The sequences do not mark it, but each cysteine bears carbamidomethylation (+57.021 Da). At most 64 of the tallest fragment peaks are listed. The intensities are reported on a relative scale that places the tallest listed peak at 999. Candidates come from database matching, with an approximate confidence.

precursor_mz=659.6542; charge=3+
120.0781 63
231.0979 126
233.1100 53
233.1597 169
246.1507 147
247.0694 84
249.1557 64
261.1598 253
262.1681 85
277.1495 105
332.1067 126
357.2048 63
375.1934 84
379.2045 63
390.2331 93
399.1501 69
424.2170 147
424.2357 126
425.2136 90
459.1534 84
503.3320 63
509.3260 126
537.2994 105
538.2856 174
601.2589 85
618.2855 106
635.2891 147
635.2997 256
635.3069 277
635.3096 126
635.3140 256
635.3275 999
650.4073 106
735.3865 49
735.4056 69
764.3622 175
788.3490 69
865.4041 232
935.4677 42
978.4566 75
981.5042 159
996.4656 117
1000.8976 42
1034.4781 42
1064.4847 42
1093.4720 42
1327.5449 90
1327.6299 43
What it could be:
1. LFYLISEDMTEPYEAR (99%)
Molecular formula: C90H133N19O29S | Error: +8.6 ppm | Backbone bonds with an ion: 9 of 15 | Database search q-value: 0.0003 | Precursor neutral mass: 1975.941 Da | Residues the ladder does not order: L1-F2, S6-D8, P12-Y13, E14-R16
Annotation: 375.1934 -> y3; 635.3140 -> y5; 764.3622 -> y6; 865.4041 -> y7; 1327.5449 -> y11; 261.1598 -> b2; 424.2170 -> b3; 537.2994 -> b4; 981.5042 -> b8; 618.2855 -> y5-NH3; 1093.4720 -> y9-H2O; 332.1067 -> internal-SED; 120.0781 -> immonium F

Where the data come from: Taxon: Escherichia coli. Sample details: extract: phosphopeptide enrichment. The protein sample was treated with trypsin for digestion. Run on TripleTOF 5600.